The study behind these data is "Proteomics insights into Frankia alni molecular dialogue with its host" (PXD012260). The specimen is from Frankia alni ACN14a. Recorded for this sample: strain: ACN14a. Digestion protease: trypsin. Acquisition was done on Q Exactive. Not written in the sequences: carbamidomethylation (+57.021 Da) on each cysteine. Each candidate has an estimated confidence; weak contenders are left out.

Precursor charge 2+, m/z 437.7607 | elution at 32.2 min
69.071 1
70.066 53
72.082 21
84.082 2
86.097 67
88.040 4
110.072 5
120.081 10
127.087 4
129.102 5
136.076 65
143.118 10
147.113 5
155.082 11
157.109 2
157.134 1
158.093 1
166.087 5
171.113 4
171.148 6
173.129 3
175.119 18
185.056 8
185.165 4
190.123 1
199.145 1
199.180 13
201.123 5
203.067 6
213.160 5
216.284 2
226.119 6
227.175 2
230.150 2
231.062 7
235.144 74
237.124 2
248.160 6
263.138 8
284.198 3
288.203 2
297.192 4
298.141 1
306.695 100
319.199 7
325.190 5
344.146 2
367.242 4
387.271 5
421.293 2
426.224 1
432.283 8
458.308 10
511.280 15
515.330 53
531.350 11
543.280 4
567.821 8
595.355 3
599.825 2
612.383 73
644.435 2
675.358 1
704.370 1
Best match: YVPGAVLR
Assignment confidence: 0.99
Elemental formula: C41H67N11O10 | Monoisotopic mass: 873.5072 Da | Precursor mass error: -0.4 ppm | Cleavages seen: 6 of 7 | Observed mass: 873.507 Da
Marked peaks: imm P at 70.07, imm V at 72.08, imm L/I at 86.10, PG-CO internal at 127.09, imm Y at 136.08, AV-CO internal at 143.12, PG internal at 155.08, y1-H2O at 157.11, y1-NH3 at 158.09, AV internal at 171.11, y1 at 175.12, VL-CO internal at 185.17, VL internal at 213.16, PGA internal at 226.12, a2 at 235.14, b2 at 263.14, AVL internal at 284.20, y2 at 288.20, y6++ at 306.70, VPGA internal at 325.19, y3 at 387.27, y4 at 458.31, y5 at 515.33, y6-NH3 at 595.36, y6 at 612.38